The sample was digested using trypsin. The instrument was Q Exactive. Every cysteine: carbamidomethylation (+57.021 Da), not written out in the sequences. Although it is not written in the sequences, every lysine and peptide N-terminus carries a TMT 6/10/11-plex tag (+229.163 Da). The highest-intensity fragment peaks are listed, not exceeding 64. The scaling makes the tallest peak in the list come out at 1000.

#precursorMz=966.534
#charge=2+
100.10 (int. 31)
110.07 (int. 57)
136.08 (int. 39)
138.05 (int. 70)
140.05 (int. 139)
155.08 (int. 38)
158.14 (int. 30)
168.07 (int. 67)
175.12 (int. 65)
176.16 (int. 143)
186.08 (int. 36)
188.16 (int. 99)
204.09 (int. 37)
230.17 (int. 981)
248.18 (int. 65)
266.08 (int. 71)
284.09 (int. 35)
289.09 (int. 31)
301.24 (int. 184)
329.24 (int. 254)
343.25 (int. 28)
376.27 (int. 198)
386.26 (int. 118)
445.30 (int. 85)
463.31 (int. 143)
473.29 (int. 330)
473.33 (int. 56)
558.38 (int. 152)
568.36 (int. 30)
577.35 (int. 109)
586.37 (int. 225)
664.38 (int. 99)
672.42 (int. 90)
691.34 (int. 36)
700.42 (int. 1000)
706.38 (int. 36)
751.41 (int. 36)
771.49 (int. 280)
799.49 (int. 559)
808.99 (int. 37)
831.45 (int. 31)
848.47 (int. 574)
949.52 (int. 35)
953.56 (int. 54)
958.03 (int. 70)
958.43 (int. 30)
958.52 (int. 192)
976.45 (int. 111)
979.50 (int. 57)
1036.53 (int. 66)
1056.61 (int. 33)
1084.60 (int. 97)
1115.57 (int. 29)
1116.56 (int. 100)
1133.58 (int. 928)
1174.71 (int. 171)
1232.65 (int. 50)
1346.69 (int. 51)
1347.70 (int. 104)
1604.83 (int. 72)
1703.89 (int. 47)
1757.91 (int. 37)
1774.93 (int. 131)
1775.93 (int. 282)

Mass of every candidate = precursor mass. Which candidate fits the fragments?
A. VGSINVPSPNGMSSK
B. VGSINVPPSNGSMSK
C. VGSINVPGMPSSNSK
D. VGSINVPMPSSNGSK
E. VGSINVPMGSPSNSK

C. b and y ions matched to peaks: 12 for A, 12 for B, 19 for C, 12 for D and 16 for E.

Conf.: confident
Fragment ions:
155.08	internal-PG
230.17	intact tag
301.24	a(1)
329.24	b(1)
376.27	y(1)
386.26	b(2)
445.30	a(3)
463.31	y(2)
473.29	b(3)
558.38	a(4)
568.36	b(4)-H2O
577.35	y(3)
586.37	b(4)
664.38	y(4)
672.42	a(5)
700.42	b(5)
751.41	y(5)
771.49	a(6)
799.49	b(6)
848.47	y(6)
953.56	b(8)
979.50	y(7)
1036.53	y(8)
1056.61	a(9)
1084.60	b(9)
1115.57	y(9)-H2O
1116.56	y(9)-NH3
1133.58	y(9)
1232.65	y(10)
1346.69	y(11)